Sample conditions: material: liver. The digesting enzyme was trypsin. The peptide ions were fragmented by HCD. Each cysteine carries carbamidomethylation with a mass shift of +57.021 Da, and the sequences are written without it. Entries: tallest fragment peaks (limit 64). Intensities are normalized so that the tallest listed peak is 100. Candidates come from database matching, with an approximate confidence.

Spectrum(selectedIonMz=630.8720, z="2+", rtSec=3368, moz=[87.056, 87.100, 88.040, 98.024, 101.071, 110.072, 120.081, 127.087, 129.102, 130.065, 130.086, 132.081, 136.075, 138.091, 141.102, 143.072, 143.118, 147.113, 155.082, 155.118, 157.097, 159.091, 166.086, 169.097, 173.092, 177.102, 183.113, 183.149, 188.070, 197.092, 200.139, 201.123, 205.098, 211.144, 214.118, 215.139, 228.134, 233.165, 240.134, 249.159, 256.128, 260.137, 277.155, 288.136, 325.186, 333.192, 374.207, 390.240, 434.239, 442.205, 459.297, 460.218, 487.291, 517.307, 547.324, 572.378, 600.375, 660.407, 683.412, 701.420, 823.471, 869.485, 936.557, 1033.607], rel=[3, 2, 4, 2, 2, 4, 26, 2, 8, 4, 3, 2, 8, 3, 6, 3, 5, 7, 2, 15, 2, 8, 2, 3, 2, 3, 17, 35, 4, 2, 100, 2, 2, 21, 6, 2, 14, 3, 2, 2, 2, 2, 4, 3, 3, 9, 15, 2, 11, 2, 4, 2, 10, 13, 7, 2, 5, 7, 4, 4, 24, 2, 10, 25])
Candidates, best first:
1. NLPLYLLTWK, very strong
Mass error: +1.3 ppm
Matched intensity: 71%
Backbone bonds with an ion: 8 of 9
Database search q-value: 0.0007
Measured neutral mass: 1259.729 Da
Cleavage: one end was not made by the enzyme
Order not fixed by the main ion series: N1-L2
Fragment assignments:
87.056 → a1
129.102 → y1-H2O
130.086 → y1-NH3
136.075 → imm. Y
147.113 → y1
159.091 → imm. W
183.149 → internal LP-CO
200.139 → a2
211.144 → internal LP
215.139 → internal LT
228.134 → b2
249.159 → internal LY-CO
260.137 → internal TW-CO
277.155 → internal LY
288.136 → internal TW
325.186 → b3
333.192 → y2
374.207 → internal PLY
390.240 → internal LYL
434.239 → y3
487.291 → internal LPLY
517.307 → y8 2+
547.324 → y4
600.375 → internal PLYLL
660.407 → y5
701.420 → internal PLYLLT
823.471 → y6
936.557 → y7
1033.607 → y8